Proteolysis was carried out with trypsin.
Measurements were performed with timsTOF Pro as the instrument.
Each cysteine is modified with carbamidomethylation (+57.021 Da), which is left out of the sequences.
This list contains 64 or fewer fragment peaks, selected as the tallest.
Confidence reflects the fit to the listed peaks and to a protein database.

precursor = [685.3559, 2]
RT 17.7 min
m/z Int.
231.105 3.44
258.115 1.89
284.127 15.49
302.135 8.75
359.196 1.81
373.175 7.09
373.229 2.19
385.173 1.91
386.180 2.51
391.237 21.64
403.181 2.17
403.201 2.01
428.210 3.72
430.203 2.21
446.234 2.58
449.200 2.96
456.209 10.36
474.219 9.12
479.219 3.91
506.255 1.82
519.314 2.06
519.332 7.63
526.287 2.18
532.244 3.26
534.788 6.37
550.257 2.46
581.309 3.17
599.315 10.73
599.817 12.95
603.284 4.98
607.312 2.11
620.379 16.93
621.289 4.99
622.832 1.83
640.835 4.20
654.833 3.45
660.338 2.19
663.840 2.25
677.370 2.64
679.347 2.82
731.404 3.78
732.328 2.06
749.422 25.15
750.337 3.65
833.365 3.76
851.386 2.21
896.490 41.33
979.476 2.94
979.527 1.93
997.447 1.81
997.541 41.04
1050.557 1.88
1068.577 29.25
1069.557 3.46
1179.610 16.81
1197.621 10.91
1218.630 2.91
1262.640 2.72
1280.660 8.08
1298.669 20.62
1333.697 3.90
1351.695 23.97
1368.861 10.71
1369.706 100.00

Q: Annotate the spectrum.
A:
y3 +PFK 391.24
y4 +K 519.33
y5 +T 620.38
y6 +E 749.42
y7 +F 896.49
y8 +T 997.54
y9 +A 1068.58
y9(2+) 534.79
y10 +E 1197.62
y10(2+) 599.32
y11 +T 1298.67
b3 +ATE 302.14
b4 +A 373.18
b5 +T 474.22
b6 +F 621.29
b7 +E 750.34
b8 +T 851.39
b9 +K 979.48
y6-H2O 731.40
y8-H2O 979.53
y9-H2O 1050.56
y10-H2O 1179.61
y11-H2O 1280.66
y11-H2O(2+) 640.84
b3-H2O 284.13
b5-H2O 456.21
b6-H2O 603.28
b7-H2O 732.33
b8-H2O 833.37
precursor 1369.71
ETK internal 359.20
TEAT internal 403.18
TFET internal 479.22
y10(2+) M+1 599.82

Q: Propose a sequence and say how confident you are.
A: ATEATFETKPFK
Estimated confidence: 99%
Other contenders: -

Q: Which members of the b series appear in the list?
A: b3, b4, b5, b6, b7, b8 and b9.

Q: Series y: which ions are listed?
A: y3, y4, y5, y6, y7, y8, y9, y10 and y11.